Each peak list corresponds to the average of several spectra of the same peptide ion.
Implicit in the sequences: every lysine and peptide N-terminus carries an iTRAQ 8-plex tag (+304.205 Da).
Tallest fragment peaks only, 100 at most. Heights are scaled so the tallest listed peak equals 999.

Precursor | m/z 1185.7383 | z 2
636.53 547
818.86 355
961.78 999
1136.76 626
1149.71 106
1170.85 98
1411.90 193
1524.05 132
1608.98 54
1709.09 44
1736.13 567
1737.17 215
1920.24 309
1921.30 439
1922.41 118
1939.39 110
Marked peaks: y3 at 636.53 | y6 at 961.78 | b8 at 1136.76 | b13++ at 818.86 | b16 at 1920.24 | b16 M+1 at 1921.30
Proposed peptide: LRPIPVGVSADLLVGQK
Assignment confidence: 90%
Calculated mass: 2369.4620 Da
Protein match: Protease Do-like 1, chloroplastic (DEGP1, O22609)
Location: 216-232
Species: Arabidopsis thaliana
Order taken from the database: L1-V8, S9-D11, G15-Q16

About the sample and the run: Material from Arabidopsis thaliana was analysed. Precursors were fragmented using CID. Fragment tolerance: 0.5 m/z.